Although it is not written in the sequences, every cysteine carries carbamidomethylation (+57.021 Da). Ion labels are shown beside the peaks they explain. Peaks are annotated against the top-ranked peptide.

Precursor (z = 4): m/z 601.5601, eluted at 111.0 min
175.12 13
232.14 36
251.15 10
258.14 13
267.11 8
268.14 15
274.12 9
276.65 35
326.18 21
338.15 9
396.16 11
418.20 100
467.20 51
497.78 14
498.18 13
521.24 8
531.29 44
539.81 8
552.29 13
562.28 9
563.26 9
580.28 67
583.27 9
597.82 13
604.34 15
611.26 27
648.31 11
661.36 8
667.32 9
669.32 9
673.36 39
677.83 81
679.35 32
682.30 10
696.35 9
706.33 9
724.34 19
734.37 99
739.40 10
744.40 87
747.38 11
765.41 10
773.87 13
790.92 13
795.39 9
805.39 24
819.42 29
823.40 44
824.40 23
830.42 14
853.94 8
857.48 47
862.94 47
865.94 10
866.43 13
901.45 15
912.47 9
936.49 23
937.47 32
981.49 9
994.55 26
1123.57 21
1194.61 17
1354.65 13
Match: unknown
Precursor neutral mass: 2402.211 Da

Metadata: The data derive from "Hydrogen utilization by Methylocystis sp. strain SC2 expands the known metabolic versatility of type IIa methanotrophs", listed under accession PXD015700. Sample source (organism): Methylocystis hydrogenophila. Recorded for this sample: strain: SC2; material: cells. The proteins underwent trypsin digestion. Run on Q Exactive.